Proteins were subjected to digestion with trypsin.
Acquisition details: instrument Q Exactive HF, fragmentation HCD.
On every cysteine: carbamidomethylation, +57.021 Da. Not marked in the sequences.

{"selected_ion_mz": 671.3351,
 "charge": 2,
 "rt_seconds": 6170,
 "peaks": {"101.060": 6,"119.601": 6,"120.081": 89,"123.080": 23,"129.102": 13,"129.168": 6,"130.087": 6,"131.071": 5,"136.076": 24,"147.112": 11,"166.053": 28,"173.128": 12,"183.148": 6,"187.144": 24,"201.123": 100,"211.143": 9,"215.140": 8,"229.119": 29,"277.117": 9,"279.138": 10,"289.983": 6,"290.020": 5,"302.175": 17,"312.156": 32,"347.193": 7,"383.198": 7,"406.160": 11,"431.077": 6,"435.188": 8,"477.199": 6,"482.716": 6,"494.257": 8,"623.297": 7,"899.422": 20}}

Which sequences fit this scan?
DLTLFEEFAEK 0.99

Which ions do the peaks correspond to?
120.081 immonium F, 129.102 y1-H2O, 130.087 y1-NH3, 147.112 y1, 187.144 internal LT-CO, 201.123 a2, 215.140 internal LT, 229.119 b2, 277.117 internal FE, 302.175 a3, 312.156 y5 2+, 347.193 y3, 406.160 internal FEE, 477.199 internal EEFA, 494.257 y4, 623.297 y5, 899.422 y7

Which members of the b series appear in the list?
b2.

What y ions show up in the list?
y1, y3, y4, y5 and y7.